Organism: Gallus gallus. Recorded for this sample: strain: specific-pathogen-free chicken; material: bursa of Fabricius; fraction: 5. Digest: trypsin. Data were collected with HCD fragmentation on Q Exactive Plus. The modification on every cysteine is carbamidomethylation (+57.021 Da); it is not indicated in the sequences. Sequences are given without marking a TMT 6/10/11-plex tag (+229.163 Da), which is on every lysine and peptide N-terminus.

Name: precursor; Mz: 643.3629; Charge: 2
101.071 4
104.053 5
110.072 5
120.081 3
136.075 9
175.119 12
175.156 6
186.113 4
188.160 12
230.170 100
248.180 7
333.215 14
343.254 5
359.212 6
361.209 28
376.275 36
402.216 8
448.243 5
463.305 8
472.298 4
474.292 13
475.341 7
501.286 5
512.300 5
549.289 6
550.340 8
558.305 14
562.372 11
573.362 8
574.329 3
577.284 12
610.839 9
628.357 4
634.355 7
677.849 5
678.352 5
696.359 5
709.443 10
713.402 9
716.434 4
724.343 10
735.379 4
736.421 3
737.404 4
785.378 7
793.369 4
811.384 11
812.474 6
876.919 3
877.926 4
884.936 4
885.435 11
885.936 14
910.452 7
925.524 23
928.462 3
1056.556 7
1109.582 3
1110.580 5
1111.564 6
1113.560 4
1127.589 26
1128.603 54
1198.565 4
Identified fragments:
  376.28 y1 +K
  475.34 y2 +V
  562.37 y3 +S
  709.44 y4 +F
  925.52 y6 +SE
  361.21 b1 +M
  448.24 b2 +S
  577.28 b3 +E
  811.38 b5 +FS
  910.45 b6 +V
  793.37 b5-H2O
  333.22 a1
  549.29 a3
  634.36 prec-H2O++
  104.05 Imm-M
  120.08 Imm-F
  230.17 whole tag
Leading candidate: MSEFSVK
How sure: confident
Runners-up: none
Modifications: only the fixed ones
Formula: C52[13C]8H98N10[15N]2O16S
Monoisotopic mass: 1284.7154 Da
Intensity explained: 44%
Organism: Gallus gallus
Neutral mass: 1284.711 Da
Another precursor seems to contribute: MLVYSSK, 2+, precursor 643.38. Ions: y2 463.31, b2 474.29, y3 550.34, b3 573.36, y4 713.40, b4 736.42, y5 812.47